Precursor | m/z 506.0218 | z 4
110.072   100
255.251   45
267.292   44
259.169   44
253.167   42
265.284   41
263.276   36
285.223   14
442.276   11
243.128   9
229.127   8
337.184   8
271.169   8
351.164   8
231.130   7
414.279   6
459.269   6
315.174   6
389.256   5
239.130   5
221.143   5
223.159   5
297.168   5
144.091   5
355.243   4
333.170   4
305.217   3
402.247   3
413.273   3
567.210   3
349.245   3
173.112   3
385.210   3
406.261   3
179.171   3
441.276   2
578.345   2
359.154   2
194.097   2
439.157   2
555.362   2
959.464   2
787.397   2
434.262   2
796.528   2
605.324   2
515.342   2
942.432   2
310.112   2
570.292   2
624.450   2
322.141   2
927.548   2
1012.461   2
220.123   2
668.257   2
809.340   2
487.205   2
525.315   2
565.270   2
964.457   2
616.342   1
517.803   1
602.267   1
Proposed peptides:
1. [TMTpro]-HLLGAEHGDEAQGGGLR, 0.90
Chemical formula: C79[13C]7H138N26[15N]2O28
Theoretical neutral mass: 2020.0411 Da
Mass error: +8.4 ppm
Backbone bonds with an ion: 6 of 16
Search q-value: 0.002
Measured neutral mass: 2020.058 Da
Residues whose order the peaks leave open: L3-H7, G8-D9, E10-Q12, G14-R17
Annotated peaks: {"imm H": 110.072, "b1": 442.276, "a1": 414.279, "y5": 459.269, "cleaved tag": 305.217, "y4": 402.247, "int EHGD": 439.157, "b2": 555.362, "y10": 959.464, "y8": 787.397, "y10-NH3": 942.432, "y6-NH3": 570.292}

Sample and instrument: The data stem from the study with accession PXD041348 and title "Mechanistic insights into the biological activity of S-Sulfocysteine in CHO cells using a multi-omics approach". Sample from Cricetulus griseus. Sample conditions: run type: fraction series; strain: CHO-K1 GS; material: cells; extract: tryptic peptides, high pH reversed-phase fraction; fraction: fraction 2. Digestion of the proteins employed trypsin. Spectrometer: timsTOF Pro.